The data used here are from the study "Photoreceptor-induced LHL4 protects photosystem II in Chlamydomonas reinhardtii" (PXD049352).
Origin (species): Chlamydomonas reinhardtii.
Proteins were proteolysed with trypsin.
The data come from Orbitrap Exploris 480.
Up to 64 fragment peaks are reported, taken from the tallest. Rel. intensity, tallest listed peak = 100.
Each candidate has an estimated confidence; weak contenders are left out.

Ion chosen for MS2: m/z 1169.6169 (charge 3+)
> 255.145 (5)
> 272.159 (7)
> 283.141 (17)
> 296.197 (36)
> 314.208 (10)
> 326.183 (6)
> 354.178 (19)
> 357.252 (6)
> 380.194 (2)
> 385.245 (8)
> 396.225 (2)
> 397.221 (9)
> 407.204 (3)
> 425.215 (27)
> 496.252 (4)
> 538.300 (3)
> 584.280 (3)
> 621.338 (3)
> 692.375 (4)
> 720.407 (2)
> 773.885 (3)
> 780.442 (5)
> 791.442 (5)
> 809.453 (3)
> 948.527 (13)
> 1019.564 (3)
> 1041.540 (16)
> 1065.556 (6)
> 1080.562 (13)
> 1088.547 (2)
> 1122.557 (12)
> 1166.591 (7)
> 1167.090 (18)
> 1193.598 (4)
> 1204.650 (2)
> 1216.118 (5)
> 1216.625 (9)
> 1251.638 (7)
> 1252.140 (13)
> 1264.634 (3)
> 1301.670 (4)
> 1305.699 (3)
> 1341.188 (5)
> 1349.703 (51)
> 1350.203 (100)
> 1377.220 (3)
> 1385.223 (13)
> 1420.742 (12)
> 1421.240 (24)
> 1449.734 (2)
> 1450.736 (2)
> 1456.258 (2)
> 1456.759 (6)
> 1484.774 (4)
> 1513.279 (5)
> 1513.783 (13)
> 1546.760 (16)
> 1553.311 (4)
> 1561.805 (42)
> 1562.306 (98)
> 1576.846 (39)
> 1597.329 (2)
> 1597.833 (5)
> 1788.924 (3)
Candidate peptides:
1) LSLAPGGAAAPVAVGDTNRPN(+0.98)GLTTGGAAPAPSGPVAPR	probable
Modified residues: deamidation on N21
Monoisotopic mass: 3505.8277 Da
Error: +0.3 ppm
Backbone bonds with an ion: 19 of 38
Species: Chlamydomonas reinhardtii
Measured neutral mass: 3505.829 Da
Order not shown by the fragments: L1-L3, G6-A8, P11-V12, G15-D16, T17-R19, P20-N21, G22-T24, G26-A28, P30-A31, P32-S33, P35-R39
Annotated peaks: {"y8": 780.442, "y10": 948.527, "y11": 1019.564, "y14": 1204.650, "y15": 1305.699, "y18": 1576.846, "y20": 1788.924, "y23++": 1080.562, "y25++": 1166.591, "y26++": 1216.118, "y27++": 1251.638, "y29++": 1349.703, "y30++": 1385.223, "y31++": 1420.742, "y34++": 1513.279, "y35++": 1561.805, "y36++": 1597.329, "b3": 314.208, "b4": 385.245, "b10": 809.453, "b33++": 1456.258, "b34++": 1484.774, "y2-NH3": 255.145, "y3-NH3": 326.183, "y29-NH3++": 1341.188, "y35-NH3++": 1553.311, "b3-H2O": 296.197, "b9-H2O": 720.407, "b10-H2O": 791.442, "a4": 357.252, "internal-SLA": 272.159, "internal-APGG": 283.141, "internal-PGGAA": 354.178, "internal-PGGAAA": 425.215, "y25++ 13C": 1167.090, "y26++ 13C": 1216.625, "y27++ 13C": 1252.140, "y29++ 13C": 1350.203, "y31++ 13C": 1421.240, "b33++ 13C": 1456.759, "y34++ 13C": 1513.783, "y35++ 13C": 1562.306, "y36++ 13C": 1597.833}